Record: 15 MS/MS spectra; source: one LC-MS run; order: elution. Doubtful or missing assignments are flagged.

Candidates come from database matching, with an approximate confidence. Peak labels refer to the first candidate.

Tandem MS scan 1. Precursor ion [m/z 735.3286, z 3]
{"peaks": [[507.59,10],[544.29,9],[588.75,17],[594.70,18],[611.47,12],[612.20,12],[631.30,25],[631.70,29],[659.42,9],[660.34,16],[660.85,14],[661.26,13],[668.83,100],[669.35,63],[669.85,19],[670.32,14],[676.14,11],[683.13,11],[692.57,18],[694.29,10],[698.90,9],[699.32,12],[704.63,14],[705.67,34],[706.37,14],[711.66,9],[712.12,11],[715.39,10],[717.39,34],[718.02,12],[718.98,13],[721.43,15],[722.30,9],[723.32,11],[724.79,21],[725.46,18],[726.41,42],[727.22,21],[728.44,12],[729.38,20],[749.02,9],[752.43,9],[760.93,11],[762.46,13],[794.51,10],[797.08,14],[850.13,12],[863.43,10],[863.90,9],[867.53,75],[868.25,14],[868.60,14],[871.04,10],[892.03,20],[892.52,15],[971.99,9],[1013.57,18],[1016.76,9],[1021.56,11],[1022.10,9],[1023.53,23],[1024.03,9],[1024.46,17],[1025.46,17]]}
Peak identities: 611.47 [y2+], 725.46 [y3+], 668.83 [y8++], 726.41 [y9++], 850.13 [y11++], 752.43 [b4+], 867.53 [b5+], 1021.56 [b7+], 797.08 [b11++]
Assignment: [+304.2071]-AEC[+57.0215]SDGPC[+57.0215]C[+57.0215]HNC[+57.0215]K[+304.2071] at M+1
How sure: likely, 75%
Other contenders: [+304.2071]-AEC[+57.0215]SDGPC[+57.0215]C[+57.0215]HN[+0.9840]C[+57.0215]K[+304.2071] (unlikely, 10%)
The 1 Da shift has two readings: isotope or deamidation.
Protein match: Uncharacterized protein (LOC709999, A0A1D5R6E7)
Species: Macaca mulatta

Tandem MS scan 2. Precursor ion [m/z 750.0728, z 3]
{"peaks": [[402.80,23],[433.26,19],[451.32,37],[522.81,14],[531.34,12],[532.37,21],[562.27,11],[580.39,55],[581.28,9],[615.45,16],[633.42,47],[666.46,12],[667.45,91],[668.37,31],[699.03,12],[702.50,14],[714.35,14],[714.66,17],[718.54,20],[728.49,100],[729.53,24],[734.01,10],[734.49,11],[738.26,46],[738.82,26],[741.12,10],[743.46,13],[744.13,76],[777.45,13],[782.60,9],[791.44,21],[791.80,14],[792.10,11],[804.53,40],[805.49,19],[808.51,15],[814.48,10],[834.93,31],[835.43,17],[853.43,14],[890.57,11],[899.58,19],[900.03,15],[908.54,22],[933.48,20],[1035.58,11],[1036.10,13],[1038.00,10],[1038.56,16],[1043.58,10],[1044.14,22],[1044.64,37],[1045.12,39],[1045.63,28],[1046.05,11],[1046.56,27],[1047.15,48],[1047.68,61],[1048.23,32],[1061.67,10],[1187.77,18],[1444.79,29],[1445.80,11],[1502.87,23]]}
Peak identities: 451.32 [y1+], 580.39 [y2+], 667.45 [y3+], 804.53 [y4+], 402.80 [y4++], 933.48 [y5+], 1061.67 [y6+], 531.34 [y6++], 1502.87 [y10+], 808.51 [y11++], 908.54 [y13++], 433.26 [b1+], 532.37 [b2+], 633.42 [b3+], 1187.77 [b8+], 1444.79 [b10+], 791.44 [b11++], 834.93 [b12++], 1043.58 [y6-H2O+], 615.45 [b3-H2O+], 728.49 [b4-H2O+], 782.60 [b11-H2O++], 890.57 [b13-H2O++], 718.54 [a4+], 899.58 [b13++ or y13-H2O++], 744.13 [precursor-H2O+++], 581.28 [y2+ isotope], 668.37 [y3+ isotope], 729.53 [b4-H2O+ isotope], 805.49 [y4+ isotope], 1445.80 [b10+ isotope]
Assignment: [+304.2071]-QVTIPSQEQEHSQ[+0.9840]K[+304.2071]
How sure: confident, 99%
Other contenders: nothing close
PTMs: a TMTpro tag on the N-terminus, deamidation on Q13 and a TMTpro tag on K14
Theoretical neutral mass: 2247.1992 Da
Precursor error: -1.2 ppm
Residues whose order the peaks leave open: P5-E8

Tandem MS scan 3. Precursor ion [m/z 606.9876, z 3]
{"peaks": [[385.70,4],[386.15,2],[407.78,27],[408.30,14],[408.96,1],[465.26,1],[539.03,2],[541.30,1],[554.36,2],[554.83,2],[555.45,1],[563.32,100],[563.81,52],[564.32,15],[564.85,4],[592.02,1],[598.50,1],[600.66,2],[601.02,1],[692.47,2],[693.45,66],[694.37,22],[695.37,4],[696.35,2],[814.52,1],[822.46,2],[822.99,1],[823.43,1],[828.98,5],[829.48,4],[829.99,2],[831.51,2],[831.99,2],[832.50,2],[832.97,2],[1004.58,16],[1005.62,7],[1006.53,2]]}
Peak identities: 407.78 [y7++], 563.32 [y10++], 693.45 [b3+], 1004.58 [b6+], 554.36 [y10-H2O++], 694.37 [b3+ isotope], 1005.62 [b6+ isotope]
Assignment: [+304.2071]-C[+57.0215]LDPVDTPSPTRR at M+1
How sure: likely, 75%
Other contenders: nothing close

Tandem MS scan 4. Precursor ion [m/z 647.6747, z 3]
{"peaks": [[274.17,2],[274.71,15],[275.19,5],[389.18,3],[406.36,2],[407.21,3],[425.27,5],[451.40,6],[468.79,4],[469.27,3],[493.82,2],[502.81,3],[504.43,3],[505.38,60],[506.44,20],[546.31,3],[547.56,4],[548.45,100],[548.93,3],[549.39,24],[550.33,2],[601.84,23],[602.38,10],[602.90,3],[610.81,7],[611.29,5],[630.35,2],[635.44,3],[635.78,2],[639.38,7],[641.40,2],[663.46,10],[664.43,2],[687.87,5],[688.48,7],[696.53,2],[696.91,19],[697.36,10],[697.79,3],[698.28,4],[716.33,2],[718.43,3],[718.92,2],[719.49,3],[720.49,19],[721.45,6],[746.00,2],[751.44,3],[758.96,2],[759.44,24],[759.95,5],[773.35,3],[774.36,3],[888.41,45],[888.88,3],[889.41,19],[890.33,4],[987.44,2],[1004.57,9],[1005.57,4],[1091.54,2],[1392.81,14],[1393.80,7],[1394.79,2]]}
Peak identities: 451.40 [y1+], 548.45 [y2+], 274.71 [y2++], 663.46 [y3+], 720.49 [y4+], 425.27 [y5++], 468.79 [y6++], 718.43 [y11++], 406.36 [b1+], 505.38 [b2+], 602.38 [b3+], 774.36 [b5+], 1004.57 [b7+], 502.81 [b7++], 1091.54 [b8+], 546.31 [b8++], 610.81 [b9++], 639.38 [b10++], 1392.81 [b11+], 696.91 [b11++], 758.96 [y12-H2O++], 493.82 [b7-H2O++], 601.84 [b9-H2O++], 630.35 [b10-H2O++], 687.87 [b11-H2O++], 506.44 [b2+ isotope], 664.43 [y3+ isotope], 721.45 [y4+ isotope], 1005.57 [b7+ isotope], 1393.80 [b11+ isotope]
Assignment: [+304.2071]-TVPGDTESEGDPK[+304.2071] at M+1
How sure: confident, 99%
Other contenders: nothing close
PTMs: a TMTpro tag on the N-terminus and a TMTpro tag on K13
Theoretical neutral mass: 1939.0031 Da
Protein match: ADAM metallopeptidase domain 7 (ADAM7, A0A5K1VF20)
Species: Macaca mulatta
Residues whose order the peaks leave open: G4-D5, T6-E7

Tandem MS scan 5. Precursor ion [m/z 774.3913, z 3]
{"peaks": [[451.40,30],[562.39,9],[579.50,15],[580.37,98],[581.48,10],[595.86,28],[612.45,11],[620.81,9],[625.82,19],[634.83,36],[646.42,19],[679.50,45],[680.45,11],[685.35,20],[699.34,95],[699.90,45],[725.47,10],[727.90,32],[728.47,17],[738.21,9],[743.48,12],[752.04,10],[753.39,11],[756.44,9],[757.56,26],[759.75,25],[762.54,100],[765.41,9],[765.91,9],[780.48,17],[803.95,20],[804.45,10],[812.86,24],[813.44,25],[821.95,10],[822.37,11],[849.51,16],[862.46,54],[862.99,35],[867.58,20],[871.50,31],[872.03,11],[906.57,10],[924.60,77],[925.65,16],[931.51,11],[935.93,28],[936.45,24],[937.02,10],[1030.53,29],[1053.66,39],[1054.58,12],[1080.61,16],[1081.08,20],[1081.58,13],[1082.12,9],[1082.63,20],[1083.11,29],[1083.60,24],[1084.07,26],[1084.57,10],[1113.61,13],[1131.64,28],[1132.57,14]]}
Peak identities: 451.40 [y1+], 580.37 [y2+], 679.50 [y3+], 780.48 [y4+], 867.58 [y5+], 924.60 [y6+], 1053.66 [y7+], 595.86 [y8++], 646.42 [y9++], 931.51 [b5+], 1030.53 [b6+], 1131.64 [b7+], 634.83 [b8++], 699.34 [b9++], 727.90 [b10++], 821.95 [b12++], 871.50 [b13++], 935.93 [b14++], 562.39 [y2-H2O+], 906.57 [y6-H2O+], 1113.61 [b7-H2O+], 862.46 [b13-H2O++], 762.54 [b11-H2O++ or y4-H2O+], 581.48 [y2+ isotope], 680.45 [y3+ isotope], 925.65 [y6+ isotope], 1054.58 [y7+ isotope], 1132.57 [b7+ isotope]
Assignment: [+304.2071]-SYSC[+57.0215]Q[+0.9840]VTHEGSTVEK[+304.2071]
How sure: likely, 80%
Other contenders: nothing close

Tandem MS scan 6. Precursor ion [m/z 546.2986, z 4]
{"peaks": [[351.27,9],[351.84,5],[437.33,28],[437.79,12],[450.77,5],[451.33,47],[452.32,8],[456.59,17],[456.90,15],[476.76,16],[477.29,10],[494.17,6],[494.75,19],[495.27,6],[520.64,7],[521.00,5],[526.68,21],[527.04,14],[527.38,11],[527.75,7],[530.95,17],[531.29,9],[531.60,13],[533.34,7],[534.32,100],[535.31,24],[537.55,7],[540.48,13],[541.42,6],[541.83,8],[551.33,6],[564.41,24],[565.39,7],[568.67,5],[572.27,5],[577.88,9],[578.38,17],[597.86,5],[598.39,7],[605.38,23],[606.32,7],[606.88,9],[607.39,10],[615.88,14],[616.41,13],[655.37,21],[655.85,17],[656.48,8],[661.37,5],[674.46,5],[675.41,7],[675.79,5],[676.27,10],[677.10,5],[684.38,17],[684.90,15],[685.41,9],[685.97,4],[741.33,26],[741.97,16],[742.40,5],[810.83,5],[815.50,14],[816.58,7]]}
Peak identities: 451.33 [y1+], 564.41 [y2+], 551.33 [y7++], 615.88 [y8++], 534.32 [b2+], 605.38 [b3+], 815.50 [b5+], 476.76 [b6++], 597.86 [b8++], 655.37 [b9++], 741.33 [b11++ or y10++], 452.32 [y1+ isotope], 535.31 [b2+ isotope], 565.39 [y2+ isotope], 606.32 [b3+ isotope]
Assignment: [+304.2071]-NDAPLHEIN[+0.9840]GDHLK[+304.2071]
How sure: probable, 95%
Other contenders: nothing close
PTMs: a TMTpro tag on the N-terminus, deamidation on N9 and a TMTpro tag on K14
Theoretical neutral mass: 2181.1675 Da
Precursor error: -1.0 ppm
Protein match: Glypican-4 (GPC4, G7NRL5)
Species: Macaca mulatta
Residues whose order the peaks leave open: N1-D2, P4-L5, G10-H12

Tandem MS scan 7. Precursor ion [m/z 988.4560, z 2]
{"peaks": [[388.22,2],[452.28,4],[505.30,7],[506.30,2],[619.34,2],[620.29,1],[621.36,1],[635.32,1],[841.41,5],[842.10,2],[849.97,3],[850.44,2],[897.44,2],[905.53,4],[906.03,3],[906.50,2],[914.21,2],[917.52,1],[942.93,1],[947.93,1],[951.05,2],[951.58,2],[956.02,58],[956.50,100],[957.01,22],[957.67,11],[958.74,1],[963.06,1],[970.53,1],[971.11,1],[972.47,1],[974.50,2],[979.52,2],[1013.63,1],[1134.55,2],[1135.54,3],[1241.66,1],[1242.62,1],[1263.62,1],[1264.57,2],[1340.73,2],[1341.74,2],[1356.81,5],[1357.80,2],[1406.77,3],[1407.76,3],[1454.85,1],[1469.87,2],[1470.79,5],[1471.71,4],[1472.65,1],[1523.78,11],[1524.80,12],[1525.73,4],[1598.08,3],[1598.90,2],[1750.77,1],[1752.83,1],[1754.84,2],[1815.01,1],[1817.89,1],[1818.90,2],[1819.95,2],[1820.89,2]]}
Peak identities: 505.30 [y4+], 1134.55 [y10+], 1523.78 [y13+], 452.28 [b1+], 841.41 [b4+], 1470.79 [b10+], 956.50 [y9-H2O+], 506.30 [y4+ isotope], 1471.71 [b10+ isotope], 1524.80 [y13+ isotope]
Assignment: [+304.2071]-M[+15.9949]PYEC[+57.0215]GPSLDVC[+57.0215]AR at M+1
How sure: confident, 99%
Other contenders: nothing close
PTMs: a TMTpro tag on the N-terminus, oxidation on M1, carbamidomethylation on C5 and carbamidomethylation on C12
Theoretical neutral mass: 1973.8970 Da
Residues whose order the peaks leave open: P2-E4, C5-D10, V11-R14

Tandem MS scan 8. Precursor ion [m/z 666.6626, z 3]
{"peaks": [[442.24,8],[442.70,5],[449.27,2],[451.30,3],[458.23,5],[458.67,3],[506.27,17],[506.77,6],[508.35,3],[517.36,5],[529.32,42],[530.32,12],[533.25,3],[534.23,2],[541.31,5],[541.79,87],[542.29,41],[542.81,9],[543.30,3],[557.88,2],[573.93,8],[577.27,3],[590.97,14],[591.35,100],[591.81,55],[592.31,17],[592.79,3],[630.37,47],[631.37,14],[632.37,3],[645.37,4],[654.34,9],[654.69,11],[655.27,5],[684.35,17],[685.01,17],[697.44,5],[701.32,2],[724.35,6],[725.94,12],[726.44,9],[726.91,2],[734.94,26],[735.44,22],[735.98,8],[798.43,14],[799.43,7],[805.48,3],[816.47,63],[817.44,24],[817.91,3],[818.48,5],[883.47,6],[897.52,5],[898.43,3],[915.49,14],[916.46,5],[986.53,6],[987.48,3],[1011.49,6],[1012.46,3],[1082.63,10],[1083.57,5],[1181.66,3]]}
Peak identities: 529.32 [y4+], 630.37 [y5+], 701.32 [y6+], 816.47 [y7+], 915.49 [y8+], 458.23 [y8++], 986.53 [y9+], 557.88 [y10++], 697.44 [b4+], 883.47 [b5+], 442.24 [b5++], 1011.49 [b6+], 506.27 [b6++], 1082.63 [b7+], 541.79 [b7++], 1181.66 [b8+], 591.35 [b8++], 734.94 [b11++], 798.43 [y7-H2O+], 897.52 [y8-H2O+], 725.94 [b11-H2O++], 684.35 [b10++ or y6-NH3+], 530.32 [y4+ isotope], 631.37 [y5+ isotope], 817.44 [y7+ isotope], 916.46 [y8+ isotope], 987.48 [y9+ isotope], 1012.46 [b6+ isotope], 1083.57 [b7+ isotope]
Assignment: [+304.2071]-GYDGWQAVDATPQER at M+1
How sure: confident, 99%
Other contenders: nothing close
PTMs: a TMTpro tag on the N-terminus
Theoretical neutral mass: 1995.9611 Da
Residues whose order the peaks leave open: G1-G4, P12-R15

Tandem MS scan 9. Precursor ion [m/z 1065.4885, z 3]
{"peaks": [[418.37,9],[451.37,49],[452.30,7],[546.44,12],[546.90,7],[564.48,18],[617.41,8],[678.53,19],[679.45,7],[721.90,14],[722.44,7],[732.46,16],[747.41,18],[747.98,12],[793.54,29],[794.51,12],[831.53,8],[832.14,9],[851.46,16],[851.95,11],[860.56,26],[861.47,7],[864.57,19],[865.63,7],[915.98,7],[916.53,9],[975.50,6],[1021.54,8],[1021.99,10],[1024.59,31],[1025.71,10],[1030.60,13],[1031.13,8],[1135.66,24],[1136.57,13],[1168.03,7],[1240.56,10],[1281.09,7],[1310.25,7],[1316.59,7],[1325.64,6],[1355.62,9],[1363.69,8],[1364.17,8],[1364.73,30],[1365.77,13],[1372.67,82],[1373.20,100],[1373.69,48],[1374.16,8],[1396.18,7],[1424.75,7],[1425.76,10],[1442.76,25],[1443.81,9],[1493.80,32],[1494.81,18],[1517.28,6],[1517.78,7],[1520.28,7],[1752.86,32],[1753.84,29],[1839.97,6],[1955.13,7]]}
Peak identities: 451.37 [y1+], 564.48 [y2+], 678.53 [y3+], 793.54 [y4+], 864.57 [y5+], 1024.59 [y6+], 1240.56 [y8+], 1355.62 [y9+], 1442.76 [y10+], 721.90 [y10++], 851.46 [y12++], 915.98 [y13++], 1030.60 [y15++], 1168.03 [y17++], 418.37 [b1+], 546.44 [b2+], 617.41 [b3+], 732.46 [b4+], 860.56 [b5+], 975.50 [b6+], 1364.73 [b9+], 1493.80 [b10+], 747.41 [b10++], 1752.86 [b12+], 1839.97 [b13+], 1372.67 [b21++], 1424.75 [y10-H2O+], 1425.76 [y10-NH3+], 1363.69 [b21-H2O++], 1021.54 [b15++ or y15-H2O++], 1135.66 [b7+ or y7-H2O+], 452.30 [y1+ isotope], 679.45 [y3+ isotope], 794.51 [y4+ isotope], 861.47 [b5+ isotope], 865.63 [y5+ isotope], 1025.71 [y6+ isotope], 1365.77 [b9+ isotope], 1443.81 [y10+ isotope], 1494.81 [b10+ isotope], 1753.84 [b12+ isotope]
Assignment: [+304.2071]-LQADQN[+0.9840]C[+57.0215]TQEC[+57.0215]VSDSEC[+57.0215]ADNLK[+304.2071]
How sure: likely, 70%
Other contenders: [+304.2071]-LQADQ[+0.9840]NC[+57.0215]TQEC[+57.0215]VSDSEC[+57.0215]ADNLK[+304.2071] (unlikely, 20%)
Too few site-determining ions to place the modification firmly.
Protein match: WAP four-disulfide core domain protein 2 (WFDC2, F7HII1)
Species: Macaca mulatta

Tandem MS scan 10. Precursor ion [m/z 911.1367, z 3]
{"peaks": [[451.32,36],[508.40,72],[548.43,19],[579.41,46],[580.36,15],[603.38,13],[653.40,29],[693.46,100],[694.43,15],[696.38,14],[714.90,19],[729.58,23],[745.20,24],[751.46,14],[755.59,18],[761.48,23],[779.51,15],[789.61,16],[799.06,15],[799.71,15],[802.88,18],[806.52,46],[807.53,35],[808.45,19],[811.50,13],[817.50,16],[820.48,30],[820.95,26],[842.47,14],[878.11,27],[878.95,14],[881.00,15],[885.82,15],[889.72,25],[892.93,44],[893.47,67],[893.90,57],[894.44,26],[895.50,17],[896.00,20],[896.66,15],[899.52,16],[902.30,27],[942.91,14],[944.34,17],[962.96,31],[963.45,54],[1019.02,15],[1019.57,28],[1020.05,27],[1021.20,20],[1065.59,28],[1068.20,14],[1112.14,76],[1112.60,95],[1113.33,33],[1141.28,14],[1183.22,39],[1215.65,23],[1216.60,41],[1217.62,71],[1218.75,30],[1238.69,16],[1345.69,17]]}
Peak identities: 451.32 [y1+], 508.40 [y2+], 579.41 [y3+], 806.52 [y5+], 1065.59 [b7+], 1112.14 [b19++], 779.51 [a5+], 693.46 [y4+ or b4+], 962.96 [b16++ or y16++], 1019.57 [y17++ or b17++]
Assignment: [+304.2071]-SSTINEEDGSSEEGVVINAGK[+304.2071] at M+1
How sure: possible, 60%
Other contenders: [+304.2071]-SSTIN[+0.9840]EEDGSSEEGVVINAGK[+304.2071] (unlikely, 30%)
The 1 Da shift has two readings: isotope or deamidation.
Protein match: Chromosome 1 C1orf56 homolog (C1H1orf56, G7MDJ1)
Species: Macaca mulatta

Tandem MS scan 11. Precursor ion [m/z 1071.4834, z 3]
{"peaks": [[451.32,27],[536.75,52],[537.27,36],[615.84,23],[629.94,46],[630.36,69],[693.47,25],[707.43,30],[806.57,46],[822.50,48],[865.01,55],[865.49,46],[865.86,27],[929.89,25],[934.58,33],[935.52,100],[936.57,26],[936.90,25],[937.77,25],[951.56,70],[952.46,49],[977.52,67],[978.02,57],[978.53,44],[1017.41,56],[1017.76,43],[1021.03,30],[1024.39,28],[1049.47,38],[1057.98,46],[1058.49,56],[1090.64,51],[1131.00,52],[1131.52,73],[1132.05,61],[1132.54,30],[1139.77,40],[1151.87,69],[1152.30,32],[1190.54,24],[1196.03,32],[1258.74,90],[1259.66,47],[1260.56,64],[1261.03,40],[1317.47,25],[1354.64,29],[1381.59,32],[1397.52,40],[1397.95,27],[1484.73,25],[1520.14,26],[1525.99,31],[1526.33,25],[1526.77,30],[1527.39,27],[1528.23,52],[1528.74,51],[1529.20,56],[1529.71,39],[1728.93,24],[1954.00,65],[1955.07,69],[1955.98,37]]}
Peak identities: none made
Assignment: unassigned

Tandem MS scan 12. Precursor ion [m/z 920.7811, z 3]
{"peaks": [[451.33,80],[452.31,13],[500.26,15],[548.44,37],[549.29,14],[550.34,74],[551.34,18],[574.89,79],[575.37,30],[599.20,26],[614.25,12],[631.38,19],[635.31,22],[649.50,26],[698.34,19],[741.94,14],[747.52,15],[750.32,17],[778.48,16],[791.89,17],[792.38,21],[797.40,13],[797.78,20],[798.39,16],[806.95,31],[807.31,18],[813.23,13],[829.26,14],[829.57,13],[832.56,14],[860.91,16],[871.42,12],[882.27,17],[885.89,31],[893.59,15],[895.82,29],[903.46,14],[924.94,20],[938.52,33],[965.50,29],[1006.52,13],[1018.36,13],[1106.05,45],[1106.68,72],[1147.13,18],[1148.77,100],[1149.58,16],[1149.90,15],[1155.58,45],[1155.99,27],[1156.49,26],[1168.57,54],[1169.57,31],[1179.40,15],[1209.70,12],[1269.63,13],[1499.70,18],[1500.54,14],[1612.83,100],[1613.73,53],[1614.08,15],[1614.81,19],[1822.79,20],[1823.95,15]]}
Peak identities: 451.33 [y1+], 550.34 [y2+], 649.50 [y3+], 778.48 [y4+], 938.52 [y5+], 1148.77 [y7+], 574.89 [y7++], 1168.57 [b7+], 1269.63 [b8+], 635.31 [b8++], 1499.70 [b10+], 750.32 [b10++], 1612.83 [b11+], 806.95 [b11++], 1822.79 [b13+], 1106.05 [b16++], 1155.58 [b17++], 792.38 [b4-H2O+], 452.31 [y1+ isotope], 551.34 [y2+ isotope], 1149.58 [y7+ isotope], 1169.57 [b7+ isotope], 1500.54 [b10+ isotope], 1613.73 [b11+ isotope], 1823.95 [b13+ isotope]
Assignment: [+304.2071]-EC[+57.0215]DTDGWTN[+0.9840]DIPIC[+57.0215]EVVK[+304.2071]
How sure: probable, 95%
Other contenders: nothing close
PTMs: a TMTpro tag on the N-terminus, carbamidomethylation on C2, deamidation on N9, carbamidomethylation on C14 and a TMTpro tag on K18
Theoretical neutral mass: 2759.3279 Da
Precursor error: -2.3 ppm
Residues whose order the peaks leave open: E1-W7, N9-D10, P12-I13

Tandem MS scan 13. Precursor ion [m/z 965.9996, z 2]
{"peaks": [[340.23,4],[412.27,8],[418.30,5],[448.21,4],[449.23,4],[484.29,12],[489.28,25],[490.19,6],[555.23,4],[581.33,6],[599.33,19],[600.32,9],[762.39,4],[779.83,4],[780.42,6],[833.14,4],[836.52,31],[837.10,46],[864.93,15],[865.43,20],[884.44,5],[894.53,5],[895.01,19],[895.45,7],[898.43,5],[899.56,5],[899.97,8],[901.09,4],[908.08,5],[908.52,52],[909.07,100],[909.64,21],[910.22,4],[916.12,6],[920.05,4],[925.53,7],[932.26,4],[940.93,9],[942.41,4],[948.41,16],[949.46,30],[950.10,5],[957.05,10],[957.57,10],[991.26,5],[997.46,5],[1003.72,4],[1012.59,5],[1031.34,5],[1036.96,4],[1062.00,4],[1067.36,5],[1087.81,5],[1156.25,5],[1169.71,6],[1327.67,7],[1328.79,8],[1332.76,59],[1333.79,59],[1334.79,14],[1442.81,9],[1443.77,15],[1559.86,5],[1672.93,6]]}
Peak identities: 599.33 [y6+], 762.39 [y7+], 1442.81 [y13+], 418.30 [b1+], 489.28 [b2+], 925.53 [b6+], 1169.71 [b8+], 1332.76 [b9+], 484.29 [y5-H2O+], 581.33 [y6-H2O+], 1327.67 [y12-H2O+], 957.05 [precursor-H2O++], 490.19 [b2+ isotope], 600.32 [y6+ isotope], 1333.79 [b9+ isotope]
Assignment: [+304.2071]-LAPPLEEDYPELGSP
How sure: probable, 90%
Other contenders: nothing close
PTMs: a TMTpro tag on the N-terminus
Theoretical neutral mass: 1929.9896 Da
Precursor error: -2.6 ppm
Specificity: one end was not made by the enzyme
Residues whose order the peaks leave open: P3-E6, E7-D8, P10-P15

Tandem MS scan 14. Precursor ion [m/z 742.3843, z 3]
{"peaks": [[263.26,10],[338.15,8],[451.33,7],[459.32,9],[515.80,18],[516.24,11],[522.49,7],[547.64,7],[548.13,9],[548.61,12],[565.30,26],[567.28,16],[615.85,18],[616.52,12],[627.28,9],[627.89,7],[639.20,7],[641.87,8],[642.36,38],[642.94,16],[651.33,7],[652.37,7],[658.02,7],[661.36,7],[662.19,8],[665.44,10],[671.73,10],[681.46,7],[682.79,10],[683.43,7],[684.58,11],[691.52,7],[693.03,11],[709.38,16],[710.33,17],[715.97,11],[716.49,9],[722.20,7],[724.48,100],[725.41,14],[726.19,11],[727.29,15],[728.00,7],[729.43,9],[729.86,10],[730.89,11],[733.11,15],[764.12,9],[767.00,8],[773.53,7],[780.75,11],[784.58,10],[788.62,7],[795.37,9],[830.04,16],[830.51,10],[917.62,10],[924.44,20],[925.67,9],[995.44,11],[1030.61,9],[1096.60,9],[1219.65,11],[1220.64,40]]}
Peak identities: 338.15 [y2+], 567.28 [y4+], 795.37 [y6+], 924.44 [y7+], 995.44 [y8+], 1096.60 [y9+], 683.43 [y12++], 661.36 [b3+], 917.62 [b7+], 1030.61 [b8+], 565.30 [b9++], 615.85 [b10++], 651.33 [b11++], 715.97 [b12++], 773.53 [b13++], 830.04 [b14++], 642.36 [b11-H2O++]
Assignment: [+304.2071]-DIQAAGGIVTAEDLN[+0.9840]NYR
How sure: possible, 55%
Other contenders: [+304.2071]-DIQAAGGIVTAEDLNN[+0.9840]YR (unlikely, 30%)
Too few site-determining ions to place the modification firmly.

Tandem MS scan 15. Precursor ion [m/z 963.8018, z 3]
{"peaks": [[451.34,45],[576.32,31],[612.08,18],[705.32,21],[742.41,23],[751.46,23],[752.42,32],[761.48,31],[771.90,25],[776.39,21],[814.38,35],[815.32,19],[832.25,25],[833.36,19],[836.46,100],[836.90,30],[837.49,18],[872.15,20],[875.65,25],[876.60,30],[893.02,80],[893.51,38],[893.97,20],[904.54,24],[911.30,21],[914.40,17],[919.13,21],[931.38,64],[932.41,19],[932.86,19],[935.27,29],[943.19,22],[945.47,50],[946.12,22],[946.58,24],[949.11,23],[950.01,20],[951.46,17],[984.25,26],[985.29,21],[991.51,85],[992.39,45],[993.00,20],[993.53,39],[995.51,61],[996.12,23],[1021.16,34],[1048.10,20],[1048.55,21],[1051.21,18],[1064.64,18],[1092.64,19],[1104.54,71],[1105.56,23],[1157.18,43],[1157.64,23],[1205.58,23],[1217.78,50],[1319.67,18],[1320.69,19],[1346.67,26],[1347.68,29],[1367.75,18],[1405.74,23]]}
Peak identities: 576.32 [y4+], 705.32 [y5+], 776.39 [y6+], 904.54 [y7+], 991.51 [y8+], 1104.54 [y9+], 1217.78 [y10+], 1346.67 [y11+], 742.41 [y12++], 1064.64 [y18++], 761.48 [b4+], 1205.58 [b8+], 1405.74 [b10+], 771.90 [b11++], 836.46 [b12++], 893.02 [b13++], 993.00 [b15++], 1092.64 [b17++], 1157.18 [b18++], 984.25 [b15-H2O++], 1048.10 [b16-H2O++], 992.39 [y8+ isotope], 1105.56 [y9+ isotope]
Assignment: [+304.2071]-ELVDEEADEAHELLSQAESWQR at M+1
How sure: confident, 99%
Other contenders: nothing close
PTMs: a TMTpro tag on the N-terminus
Theoretical neutral mass: 2887.3797 Da
Residues whose order the peaks leave open: E1-D4, E5-D8, E9-A10, S19-R22

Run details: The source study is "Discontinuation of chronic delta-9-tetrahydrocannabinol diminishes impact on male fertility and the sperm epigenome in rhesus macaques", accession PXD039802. The analysed material came from Macaca mulatta. The protease here was trypsin. Which instrument? Orbitrap Fusion. Fragment tolerance: 0.5 m/z.